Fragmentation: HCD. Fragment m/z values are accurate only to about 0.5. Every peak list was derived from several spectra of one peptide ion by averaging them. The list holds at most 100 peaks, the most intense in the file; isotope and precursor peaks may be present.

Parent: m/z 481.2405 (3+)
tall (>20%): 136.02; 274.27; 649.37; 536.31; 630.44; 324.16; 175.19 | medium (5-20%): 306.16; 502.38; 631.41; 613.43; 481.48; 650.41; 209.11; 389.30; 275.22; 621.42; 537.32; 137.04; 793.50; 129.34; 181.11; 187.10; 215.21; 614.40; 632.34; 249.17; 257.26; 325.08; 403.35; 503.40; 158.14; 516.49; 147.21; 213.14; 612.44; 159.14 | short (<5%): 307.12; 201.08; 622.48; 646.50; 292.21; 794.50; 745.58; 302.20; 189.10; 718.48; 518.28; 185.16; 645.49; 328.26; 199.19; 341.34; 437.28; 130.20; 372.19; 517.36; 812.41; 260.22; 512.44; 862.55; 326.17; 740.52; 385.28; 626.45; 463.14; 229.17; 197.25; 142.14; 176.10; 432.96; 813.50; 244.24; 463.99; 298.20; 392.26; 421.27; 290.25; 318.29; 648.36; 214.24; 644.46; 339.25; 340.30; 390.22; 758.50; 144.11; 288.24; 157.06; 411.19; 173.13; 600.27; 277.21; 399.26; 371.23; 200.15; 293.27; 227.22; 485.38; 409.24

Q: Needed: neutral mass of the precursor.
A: 1440.700 Da, i.e. (m/z − 1.00728) × 3.

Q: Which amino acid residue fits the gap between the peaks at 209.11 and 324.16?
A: They sit 115.05 apart, and that matches aspartate (D) (residue mass 115.03).

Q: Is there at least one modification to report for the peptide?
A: No, none to report.

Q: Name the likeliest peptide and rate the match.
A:
1. HADPDLYQLDVR [very strong, 99%]

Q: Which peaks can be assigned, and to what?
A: y1 = 175.19, y2 = 274.27, y3 = 389.30, y4 = 502.38, y5 = 630.44, y6 = 793.50, b2 = 209.11, b3 = 324.16, b4 = 421.27, b5 = 536.31, b6 = 649.37, b7 = 812.41, y5-H2O = 612.44, y5-NH3 = 613.43, b3-H2O = 306.16, a6 = 621.42, Imm-Y = 136.02, y3 isotope = 390.22, y4 isotope = 503.40, b5 isotope = 537.32, y5-NH3 isotope = 614.40, y5 isotope = 631.41, b6 isotope = 650.41, y6 isotope = 794.50

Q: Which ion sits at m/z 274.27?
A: Identity of m/z 274.27: y2 - the last 2 residues (VR), charge 1+.

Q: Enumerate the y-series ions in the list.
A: y1, y2, y3, y4, y5 and y6.

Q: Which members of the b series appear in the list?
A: b2, b3, b4, b5, b6 and b7.